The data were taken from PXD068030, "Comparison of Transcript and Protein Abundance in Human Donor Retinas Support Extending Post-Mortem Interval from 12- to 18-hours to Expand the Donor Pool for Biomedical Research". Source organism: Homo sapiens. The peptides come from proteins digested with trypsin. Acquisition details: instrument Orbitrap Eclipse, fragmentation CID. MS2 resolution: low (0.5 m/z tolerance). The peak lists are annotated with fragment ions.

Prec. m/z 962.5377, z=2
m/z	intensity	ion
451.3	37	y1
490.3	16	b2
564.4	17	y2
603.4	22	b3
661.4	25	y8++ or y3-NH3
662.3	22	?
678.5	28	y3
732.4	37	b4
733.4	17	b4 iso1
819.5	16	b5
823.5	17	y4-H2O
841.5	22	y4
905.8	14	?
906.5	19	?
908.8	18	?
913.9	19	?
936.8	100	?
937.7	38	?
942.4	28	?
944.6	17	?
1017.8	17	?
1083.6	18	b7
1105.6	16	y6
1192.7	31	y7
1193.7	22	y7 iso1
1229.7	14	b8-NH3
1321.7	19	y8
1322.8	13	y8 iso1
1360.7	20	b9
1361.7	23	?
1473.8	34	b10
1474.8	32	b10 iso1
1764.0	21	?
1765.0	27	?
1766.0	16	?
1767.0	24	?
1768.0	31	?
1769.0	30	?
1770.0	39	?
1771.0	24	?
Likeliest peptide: (tmtpro)-NALESYTYNIK(tmtpro), 99%
Modified residues: a TMTpro tag on the N-terminus and a TMTpro tag on K11 | Theoretical neutral mass: 1923.0599 Da | Intensity explained: 47% | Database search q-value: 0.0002 | Protein: Heat shock-related 70 kDa protein 2 (HSPA2, P54652) | Position in protein: 543-553 | Taxon: Homo sapiens | Measured neutral mass: 1923.061 Da